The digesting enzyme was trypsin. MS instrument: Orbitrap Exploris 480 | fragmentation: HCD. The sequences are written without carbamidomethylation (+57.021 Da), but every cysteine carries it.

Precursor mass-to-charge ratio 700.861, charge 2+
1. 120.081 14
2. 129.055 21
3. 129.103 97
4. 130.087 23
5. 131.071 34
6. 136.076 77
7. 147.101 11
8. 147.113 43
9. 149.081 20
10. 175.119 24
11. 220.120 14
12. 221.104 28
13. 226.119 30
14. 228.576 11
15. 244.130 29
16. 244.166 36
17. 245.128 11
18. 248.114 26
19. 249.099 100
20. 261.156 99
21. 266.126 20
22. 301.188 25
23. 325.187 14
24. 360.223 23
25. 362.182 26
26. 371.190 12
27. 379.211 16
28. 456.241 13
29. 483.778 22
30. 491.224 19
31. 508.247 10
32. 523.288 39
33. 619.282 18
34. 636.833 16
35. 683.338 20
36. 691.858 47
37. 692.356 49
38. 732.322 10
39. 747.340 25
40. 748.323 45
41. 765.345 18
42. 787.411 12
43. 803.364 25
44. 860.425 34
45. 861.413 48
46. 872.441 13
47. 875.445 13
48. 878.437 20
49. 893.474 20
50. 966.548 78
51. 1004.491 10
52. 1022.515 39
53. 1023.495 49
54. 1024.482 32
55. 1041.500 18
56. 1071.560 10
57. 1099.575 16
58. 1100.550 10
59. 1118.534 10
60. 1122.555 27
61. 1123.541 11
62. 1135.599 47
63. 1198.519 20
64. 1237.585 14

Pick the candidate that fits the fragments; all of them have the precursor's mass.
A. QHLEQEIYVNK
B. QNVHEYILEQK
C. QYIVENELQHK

Answer: A
Looking at matched b and y ions, we get 13 for A, 2 for B and 2 for C.

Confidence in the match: secure
Explained peaks: y1-H2O 129.103, y1-NH3 130.087, Imm-Y 136.076, y1 147.113, y2-NH3 244.130, b2-H2O 248.114, b2-NH3 249.099, y2 261.156, b2 266.126, y3 360.223, b3-NH3 362.182, int(LEQ) 371.190, b3 379.211, b4-NH3 491.224, b4 508.247, y4 523.288, b5-NH3 619.282, y10^2+ 636.833, p-H2O^2+ 691.858, p-NH3^2+ 692.356, b6-H2O 747.340, b6-NH3 748.323, b7-H2O 860.425, b7-NH3 861.413, b7 878.437, y7 893.474, y8 1022.515, b8-H2O 1023.495, b8-NH3 1024.482, b8 1041.500, b9-H2O 1122.555, b9-NH3 1123.541, y9 1135.599, b10-NH3 1237.585